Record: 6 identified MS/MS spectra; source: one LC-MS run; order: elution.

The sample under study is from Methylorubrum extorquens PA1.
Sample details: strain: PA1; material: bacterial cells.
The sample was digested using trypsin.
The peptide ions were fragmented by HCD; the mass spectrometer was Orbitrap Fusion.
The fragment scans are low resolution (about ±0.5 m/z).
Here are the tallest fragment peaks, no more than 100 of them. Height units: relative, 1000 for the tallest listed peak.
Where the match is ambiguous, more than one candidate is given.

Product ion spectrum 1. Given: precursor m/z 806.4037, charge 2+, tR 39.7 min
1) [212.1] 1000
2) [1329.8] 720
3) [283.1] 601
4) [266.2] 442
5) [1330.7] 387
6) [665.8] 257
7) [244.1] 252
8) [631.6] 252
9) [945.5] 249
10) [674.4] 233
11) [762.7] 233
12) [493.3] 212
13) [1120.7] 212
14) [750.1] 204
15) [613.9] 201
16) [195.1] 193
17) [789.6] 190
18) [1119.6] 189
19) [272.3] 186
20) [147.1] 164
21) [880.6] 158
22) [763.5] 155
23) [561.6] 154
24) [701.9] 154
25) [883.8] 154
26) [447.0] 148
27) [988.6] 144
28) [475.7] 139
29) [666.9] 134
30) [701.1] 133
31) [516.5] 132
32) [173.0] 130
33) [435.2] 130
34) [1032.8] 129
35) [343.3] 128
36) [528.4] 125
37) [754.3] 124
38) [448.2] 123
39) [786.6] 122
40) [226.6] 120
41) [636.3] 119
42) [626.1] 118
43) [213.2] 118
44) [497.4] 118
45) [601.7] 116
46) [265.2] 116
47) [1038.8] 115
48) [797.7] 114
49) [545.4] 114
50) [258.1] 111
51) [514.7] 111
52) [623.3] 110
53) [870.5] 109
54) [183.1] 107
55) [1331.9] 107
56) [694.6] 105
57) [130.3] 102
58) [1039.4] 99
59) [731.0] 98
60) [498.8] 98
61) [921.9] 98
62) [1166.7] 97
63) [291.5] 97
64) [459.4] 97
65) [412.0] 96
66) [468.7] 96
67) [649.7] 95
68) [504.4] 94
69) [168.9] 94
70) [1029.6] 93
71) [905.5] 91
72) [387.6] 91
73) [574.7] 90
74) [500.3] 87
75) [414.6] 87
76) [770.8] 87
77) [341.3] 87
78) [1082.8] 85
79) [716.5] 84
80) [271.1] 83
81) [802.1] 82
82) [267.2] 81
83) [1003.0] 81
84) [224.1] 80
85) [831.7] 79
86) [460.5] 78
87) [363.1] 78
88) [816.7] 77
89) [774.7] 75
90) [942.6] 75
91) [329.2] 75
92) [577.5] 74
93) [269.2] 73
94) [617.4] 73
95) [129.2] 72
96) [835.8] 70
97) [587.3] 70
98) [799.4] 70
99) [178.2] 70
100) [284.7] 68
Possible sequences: {"NPAPLSSDNEAGALQK": 0.98}
PTMs: none
Labelled peaks: {"129.2": "y1-H2O+", "147.1": "y1+", "195.1": "b2-NH3+", "212.1": "b2+", "258.1": "y2-NH3+", "265.2": "b3-H2O+", "266.2": "b3-NH3+", "283.1": "b3+", "363.1": "b4-NH3+", "459.4": "y4+", "493.3": "b5+", "587.3": "y6+", "701.1": "y14++", "716.5": "y7+", "945.5": "y9+", "1119.6": "y11+", "1329.8": "y13+", "1330.7": "y13+ 13C"}

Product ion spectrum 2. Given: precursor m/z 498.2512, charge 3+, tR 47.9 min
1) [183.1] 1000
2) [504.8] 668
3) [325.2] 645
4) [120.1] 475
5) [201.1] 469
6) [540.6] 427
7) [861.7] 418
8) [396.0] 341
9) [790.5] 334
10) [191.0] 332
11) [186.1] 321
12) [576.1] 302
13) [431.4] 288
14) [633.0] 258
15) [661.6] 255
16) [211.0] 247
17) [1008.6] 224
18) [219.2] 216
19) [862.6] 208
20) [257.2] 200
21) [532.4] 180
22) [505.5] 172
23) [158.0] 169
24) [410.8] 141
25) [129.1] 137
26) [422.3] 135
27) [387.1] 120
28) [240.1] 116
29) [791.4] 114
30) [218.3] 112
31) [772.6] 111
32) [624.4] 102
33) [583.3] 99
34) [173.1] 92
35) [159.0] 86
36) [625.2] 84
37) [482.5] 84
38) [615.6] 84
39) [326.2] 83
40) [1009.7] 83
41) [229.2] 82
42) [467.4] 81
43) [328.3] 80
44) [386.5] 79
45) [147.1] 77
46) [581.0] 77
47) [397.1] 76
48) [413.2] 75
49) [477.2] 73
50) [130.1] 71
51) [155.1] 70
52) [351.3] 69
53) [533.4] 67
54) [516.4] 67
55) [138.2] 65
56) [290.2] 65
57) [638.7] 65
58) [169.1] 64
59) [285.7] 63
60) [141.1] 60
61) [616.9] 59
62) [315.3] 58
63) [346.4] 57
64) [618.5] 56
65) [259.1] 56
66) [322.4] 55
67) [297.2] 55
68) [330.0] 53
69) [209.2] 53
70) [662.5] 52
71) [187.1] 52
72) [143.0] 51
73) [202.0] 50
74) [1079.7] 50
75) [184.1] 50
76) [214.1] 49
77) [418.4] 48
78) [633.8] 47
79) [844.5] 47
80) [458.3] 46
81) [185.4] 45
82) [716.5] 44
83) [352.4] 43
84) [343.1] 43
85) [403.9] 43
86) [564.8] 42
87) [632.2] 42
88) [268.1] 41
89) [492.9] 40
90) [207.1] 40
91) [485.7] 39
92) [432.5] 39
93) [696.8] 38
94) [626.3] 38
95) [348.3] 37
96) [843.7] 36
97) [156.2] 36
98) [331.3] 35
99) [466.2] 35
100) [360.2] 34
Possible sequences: {"EVNAAFAEEWKAK": 0.99}
PTMs: none
Labelled peaks: {"120.1": "F immonium", "129.1": "y1-H2O+", "147.1": "y1+", "201.1": "a2+", "218.3": "y2+", "229.2": "b2+", "315.3": "a3+", "325.2": "b3-H2O+", "328.3": "y3-H2O+", "346.4": "y3+", "396.0": "y6++", "422.3": "y7-H2O++ or y11+++", "431.4": "y7++", "467.4": "b5-H2O+", "504.8": "y8++", "532.4": "y4+", "533.4": "y4+ 13C", "540.6": "y9++", "576.1": "y10++", "633.0": "y11++", "661.6": "y5+", "662.5": "y5+ 13C", "790.5": "y6+", "791.4": "y6+ 13C", "861.7": "y7+", "862.6": "y7+ 13C", "1008.6": "y8+", "1009.7": "y8+ 13C", "1079.7": "y9+"}

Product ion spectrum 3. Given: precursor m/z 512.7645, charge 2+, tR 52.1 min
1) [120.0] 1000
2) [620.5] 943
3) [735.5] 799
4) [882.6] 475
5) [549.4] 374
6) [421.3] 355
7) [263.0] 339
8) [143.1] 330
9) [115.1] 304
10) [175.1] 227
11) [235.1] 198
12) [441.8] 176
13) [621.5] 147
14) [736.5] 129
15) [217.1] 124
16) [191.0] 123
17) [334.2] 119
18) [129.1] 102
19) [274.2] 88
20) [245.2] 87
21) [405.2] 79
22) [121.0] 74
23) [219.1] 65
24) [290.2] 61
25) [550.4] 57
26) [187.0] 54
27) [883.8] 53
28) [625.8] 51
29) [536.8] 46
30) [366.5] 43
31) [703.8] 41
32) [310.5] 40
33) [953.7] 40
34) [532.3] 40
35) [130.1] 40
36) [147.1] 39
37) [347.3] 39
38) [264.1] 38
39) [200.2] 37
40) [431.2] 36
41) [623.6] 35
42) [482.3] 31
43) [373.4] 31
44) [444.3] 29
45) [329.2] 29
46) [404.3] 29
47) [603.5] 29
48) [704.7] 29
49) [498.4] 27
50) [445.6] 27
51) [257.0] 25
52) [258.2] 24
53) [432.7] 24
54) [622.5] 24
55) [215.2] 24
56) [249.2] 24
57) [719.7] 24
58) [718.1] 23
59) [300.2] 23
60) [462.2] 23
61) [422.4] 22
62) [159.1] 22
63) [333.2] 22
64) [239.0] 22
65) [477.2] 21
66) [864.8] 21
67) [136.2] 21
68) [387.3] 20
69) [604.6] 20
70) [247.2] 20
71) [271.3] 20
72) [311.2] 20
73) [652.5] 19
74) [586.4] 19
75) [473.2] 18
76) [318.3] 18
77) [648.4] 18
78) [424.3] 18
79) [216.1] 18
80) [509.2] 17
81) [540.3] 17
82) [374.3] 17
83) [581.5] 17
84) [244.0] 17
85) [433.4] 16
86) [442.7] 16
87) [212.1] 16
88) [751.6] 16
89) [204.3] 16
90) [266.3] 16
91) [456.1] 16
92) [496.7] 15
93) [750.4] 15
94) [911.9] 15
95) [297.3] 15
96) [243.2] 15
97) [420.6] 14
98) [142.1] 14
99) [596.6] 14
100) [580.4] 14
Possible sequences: {"AAFDAQFVR": 0.99}
PTMs: none
Labelled peaks: {"115.1": "a2+", "120.0": "F immonium", "143.1": "b2+", "175.1": "y1+", "274.2": "y2+", "290.2": "b3+", "387.3": "b4-H2O+", "404.3": "y3-NH3+", "405.2": "b4+", "421.3": "y3+", "422.4": "y3+ 13C", "441.8": "y7++", "549.4": "y4+", "550.4": "y4+ 13C", "620.5": "y5+", "621.5": "y5+ 13C", "735.5": "y6+", "736.5": "y6+ 13C", "882.6": "y7+", "883.8": "y7+ 13C"}

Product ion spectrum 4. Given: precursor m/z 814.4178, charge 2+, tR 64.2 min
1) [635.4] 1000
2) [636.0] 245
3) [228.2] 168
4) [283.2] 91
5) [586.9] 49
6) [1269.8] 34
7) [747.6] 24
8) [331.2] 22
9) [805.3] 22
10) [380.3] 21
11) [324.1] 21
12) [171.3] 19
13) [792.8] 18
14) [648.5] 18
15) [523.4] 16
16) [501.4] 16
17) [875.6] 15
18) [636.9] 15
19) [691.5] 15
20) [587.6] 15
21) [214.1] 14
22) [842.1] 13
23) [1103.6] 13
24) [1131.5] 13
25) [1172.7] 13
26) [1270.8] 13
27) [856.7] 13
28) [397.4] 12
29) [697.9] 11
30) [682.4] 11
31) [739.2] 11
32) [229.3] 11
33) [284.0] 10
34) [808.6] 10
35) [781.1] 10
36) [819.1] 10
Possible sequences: {"VAGMPPEAQVFTGPAR": 0.99}
PTMs: none | Source protein: Dihydroxy-acid dehydratase (ilvD, A0A1P8QVI2)
Labelled peaks: {"228.2": "b3+", "331.2": "a4+", "501.4": "y5+", "586.9": "y11++", "635.4": "y12++", "648.5": "y6+", "747.6": "y7+", "1269.8": "y12+", "1270.8": "y12+ 13C"}

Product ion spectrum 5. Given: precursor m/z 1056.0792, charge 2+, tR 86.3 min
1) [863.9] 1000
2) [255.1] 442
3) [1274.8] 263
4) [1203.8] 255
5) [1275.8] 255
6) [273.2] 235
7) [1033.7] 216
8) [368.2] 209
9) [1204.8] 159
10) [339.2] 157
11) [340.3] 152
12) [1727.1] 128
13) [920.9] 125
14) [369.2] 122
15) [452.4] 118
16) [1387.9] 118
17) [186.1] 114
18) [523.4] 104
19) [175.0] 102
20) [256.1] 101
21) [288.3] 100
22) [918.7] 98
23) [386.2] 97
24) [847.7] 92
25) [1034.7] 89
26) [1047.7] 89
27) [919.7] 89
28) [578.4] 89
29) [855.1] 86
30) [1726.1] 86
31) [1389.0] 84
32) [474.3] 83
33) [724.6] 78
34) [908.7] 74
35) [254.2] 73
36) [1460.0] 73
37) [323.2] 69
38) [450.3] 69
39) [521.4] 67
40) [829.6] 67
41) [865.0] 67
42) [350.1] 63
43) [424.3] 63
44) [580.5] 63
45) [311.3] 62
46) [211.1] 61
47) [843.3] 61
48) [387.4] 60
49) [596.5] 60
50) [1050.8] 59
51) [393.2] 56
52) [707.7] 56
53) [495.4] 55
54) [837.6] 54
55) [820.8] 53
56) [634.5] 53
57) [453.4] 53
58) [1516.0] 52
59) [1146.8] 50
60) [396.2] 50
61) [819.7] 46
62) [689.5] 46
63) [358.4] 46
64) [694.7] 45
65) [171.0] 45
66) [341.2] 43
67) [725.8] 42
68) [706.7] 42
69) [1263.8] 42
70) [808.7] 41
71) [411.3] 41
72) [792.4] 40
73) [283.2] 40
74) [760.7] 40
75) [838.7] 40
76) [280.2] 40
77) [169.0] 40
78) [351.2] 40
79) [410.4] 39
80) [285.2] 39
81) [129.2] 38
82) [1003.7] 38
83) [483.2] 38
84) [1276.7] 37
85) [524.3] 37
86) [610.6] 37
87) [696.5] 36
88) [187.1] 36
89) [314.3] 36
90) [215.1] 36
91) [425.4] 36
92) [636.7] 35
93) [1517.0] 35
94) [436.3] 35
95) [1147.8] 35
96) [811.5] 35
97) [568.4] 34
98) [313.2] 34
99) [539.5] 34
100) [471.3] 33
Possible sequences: {"GQSLPLGAIAGIDASNTASVIR": 0.99}
PTMs: none | Source protein: Thiamine-phosphate synthase (thiE, A0A2N9AJC4)
Labelled peaks: {"169.0": "b2-NH3+", "175.0": "y1+", "186.1": "b2+", "255.1": "b3-H2O+", "273.2": "b3+", "288.3": "y2+", "358.4": "a4+", "368.2": "b4-H2O+", "386.2": "b4+", "474.3": "y4+", "483.2": "b5+", "568.4": "a6+", "578.4": "b6-H2O+", "596.5": "b6+", "694.7": "y14++", "696.5": "a8+", "724.6": "b8+", "725.8": "b8+ 13C", "760.7": "y7+", "819.7": "b9-H2O+", "820.8": "b9-NH3+", "829.6": "y8-H2O+", "837.6": "b9+", "847.7": "y8+", "863.9": "y18++", "908.7": "b10+", "918.7": "y9+", "1033.7": "y10+", "1034.7": "y10+ 13C", "1050.8": "a12+", "1146.8": "y11+", "1147.8": "y11+ 13C", "1203.8": "y12+", "1204.8": "y12+ 13C", "1274.8": "y13+", "1275.8": "y13+ 13C", "1387.9": "y14+", "1389.0": "y14+ 13C", "1516.0": "y16+", "1517.0": "y16+ 13C", "1726.1": "y18+"}

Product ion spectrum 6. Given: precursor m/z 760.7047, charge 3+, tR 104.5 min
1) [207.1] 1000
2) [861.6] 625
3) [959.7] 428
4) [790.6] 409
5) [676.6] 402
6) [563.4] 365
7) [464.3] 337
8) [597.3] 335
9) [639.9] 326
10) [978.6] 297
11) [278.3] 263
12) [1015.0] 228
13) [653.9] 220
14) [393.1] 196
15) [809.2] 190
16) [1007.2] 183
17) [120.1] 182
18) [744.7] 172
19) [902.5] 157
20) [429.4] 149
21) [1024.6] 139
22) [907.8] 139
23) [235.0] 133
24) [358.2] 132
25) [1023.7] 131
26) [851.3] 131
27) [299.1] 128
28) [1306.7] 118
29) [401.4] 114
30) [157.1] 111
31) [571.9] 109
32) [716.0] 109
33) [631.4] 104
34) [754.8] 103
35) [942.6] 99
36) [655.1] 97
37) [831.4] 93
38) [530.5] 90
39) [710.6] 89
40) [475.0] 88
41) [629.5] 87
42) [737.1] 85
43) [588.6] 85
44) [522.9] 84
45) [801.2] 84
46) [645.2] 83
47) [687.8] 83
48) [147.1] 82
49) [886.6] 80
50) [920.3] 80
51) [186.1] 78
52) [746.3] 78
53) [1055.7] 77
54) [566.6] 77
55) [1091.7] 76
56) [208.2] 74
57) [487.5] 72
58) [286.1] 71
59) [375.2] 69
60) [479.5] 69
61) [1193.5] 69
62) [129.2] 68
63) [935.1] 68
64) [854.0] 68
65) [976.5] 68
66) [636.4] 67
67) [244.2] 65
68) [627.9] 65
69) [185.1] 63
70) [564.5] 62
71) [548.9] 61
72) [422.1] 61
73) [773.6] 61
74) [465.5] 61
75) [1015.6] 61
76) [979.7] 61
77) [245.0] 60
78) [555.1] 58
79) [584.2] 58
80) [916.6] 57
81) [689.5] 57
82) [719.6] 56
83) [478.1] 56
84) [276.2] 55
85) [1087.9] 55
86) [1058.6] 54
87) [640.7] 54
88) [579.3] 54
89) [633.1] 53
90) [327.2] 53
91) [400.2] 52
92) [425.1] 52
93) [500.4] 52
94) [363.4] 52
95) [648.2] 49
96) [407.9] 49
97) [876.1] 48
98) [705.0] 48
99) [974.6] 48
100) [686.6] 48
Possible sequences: {"SFQDWEREDLIANLVADMK": 0.99}
PTMs: none | Source protein: Catalase (katA, A0A1S1NVM4)
Labelled peaks: {"120.1": "F immonium", "147.1": "y1+", "207.1": "a2+", "278.3": "y2+", "363.4": "b3+", "393.1": "y3+", "464.3": "y4+", "563.4": "y5+", "564.5": "y5+ 13C", "588.6": "b9-H2O++", "597.3": "b9++", "653.9": "b10++", "676.6": "y6+", "710.6": "b11++", "737.1": "b12-H2O++", "744.7": "y13++", "754.8": "precursor-H2O+++", "773.6": "y7-NH3+", "790.6": "y7+", "809.2": "y14++", "861.6": "y8+", "959.7": "y16++", "974.6": "y9+", "1023.7": "y17++", "1087.9": "y10+", "1193.5": "b9+", "1306.7": "b10+"}